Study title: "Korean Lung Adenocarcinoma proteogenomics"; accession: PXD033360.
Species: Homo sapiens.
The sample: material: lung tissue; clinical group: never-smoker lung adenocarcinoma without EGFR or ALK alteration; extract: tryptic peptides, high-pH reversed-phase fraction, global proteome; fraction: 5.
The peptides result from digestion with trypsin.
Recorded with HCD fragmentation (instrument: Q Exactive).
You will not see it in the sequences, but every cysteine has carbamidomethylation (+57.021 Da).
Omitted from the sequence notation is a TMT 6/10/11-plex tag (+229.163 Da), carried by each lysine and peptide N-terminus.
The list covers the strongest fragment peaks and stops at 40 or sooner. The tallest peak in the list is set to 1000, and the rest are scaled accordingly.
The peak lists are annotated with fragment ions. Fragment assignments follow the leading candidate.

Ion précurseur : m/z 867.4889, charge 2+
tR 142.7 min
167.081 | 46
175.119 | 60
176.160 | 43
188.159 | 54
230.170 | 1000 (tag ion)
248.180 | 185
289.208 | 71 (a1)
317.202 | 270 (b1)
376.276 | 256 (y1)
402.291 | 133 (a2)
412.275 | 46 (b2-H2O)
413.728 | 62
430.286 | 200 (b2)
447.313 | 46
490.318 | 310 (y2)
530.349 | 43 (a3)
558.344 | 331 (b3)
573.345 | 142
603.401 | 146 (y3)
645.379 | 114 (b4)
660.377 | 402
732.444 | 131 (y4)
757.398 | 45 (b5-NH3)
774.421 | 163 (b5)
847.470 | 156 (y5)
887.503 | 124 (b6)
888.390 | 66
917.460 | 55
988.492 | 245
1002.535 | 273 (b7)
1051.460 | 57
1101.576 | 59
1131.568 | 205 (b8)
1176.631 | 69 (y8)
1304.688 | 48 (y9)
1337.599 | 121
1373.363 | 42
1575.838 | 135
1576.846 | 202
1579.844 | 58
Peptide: SLQSELDEINK, 99%
Modifications: only the fixed ones; Formula: C69[13C]8H130N16[15N]2O26; Theoretical neutral mass: 1732.9613 Da; Mass error: +1.1 ppm; Cleavages seen: 10 of 10; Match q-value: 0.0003; Protein's organism: Homo sapiens; Order not shown by the fragments: none